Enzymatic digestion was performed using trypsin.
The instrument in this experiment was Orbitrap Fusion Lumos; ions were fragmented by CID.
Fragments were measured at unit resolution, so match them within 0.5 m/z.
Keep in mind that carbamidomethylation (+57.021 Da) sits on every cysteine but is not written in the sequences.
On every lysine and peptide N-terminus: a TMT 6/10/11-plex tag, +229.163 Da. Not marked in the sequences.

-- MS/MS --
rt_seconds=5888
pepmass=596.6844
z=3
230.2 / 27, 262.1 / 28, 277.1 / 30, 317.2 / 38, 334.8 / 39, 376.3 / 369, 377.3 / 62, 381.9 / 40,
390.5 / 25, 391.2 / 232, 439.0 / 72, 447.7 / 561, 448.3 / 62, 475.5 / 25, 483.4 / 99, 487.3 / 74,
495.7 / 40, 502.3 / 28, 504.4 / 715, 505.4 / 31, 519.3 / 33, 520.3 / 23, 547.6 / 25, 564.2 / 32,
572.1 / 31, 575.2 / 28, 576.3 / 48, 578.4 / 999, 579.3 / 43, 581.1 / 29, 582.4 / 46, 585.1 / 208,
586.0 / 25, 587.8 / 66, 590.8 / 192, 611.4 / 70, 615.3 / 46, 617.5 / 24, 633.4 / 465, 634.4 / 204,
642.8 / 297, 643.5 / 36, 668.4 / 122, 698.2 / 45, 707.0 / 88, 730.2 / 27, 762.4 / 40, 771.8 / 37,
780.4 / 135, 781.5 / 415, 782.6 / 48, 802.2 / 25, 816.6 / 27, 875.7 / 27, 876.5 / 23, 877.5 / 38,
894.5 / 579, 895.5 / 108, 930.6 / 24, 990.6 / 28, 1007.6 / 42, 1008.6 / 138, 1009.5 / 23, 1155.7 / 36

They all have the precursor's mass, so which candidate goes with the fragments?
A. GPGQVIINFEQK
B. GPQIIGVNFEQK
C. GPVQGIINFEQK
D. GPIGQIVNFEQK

Answer: C
Count the b and y ions that match: 13 for A, 11 for B, 15 for C and 11 for D.

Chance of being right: 99%
Identified fragments:
376.3	y1
633.4	y3
317.2	y3++
780.4	y4
894.5	y5
1007.6	y6
483.4	b3
611.4	b4
668.4	b5
781.5	b6
391.2	b6++
447.7	b7++
1008.6	b8
1155.7	b9
578.4	b9++
642.8	b10++
707.0	b11++
487.3	y2-NH3
504.4	y2 or y6++
590.8	parent-H2O+++
377.3	y1 iso1
634.4	y3 iso1
782.6	b6 iso1
895.5	y5 iso1
1009.5	b8 iso1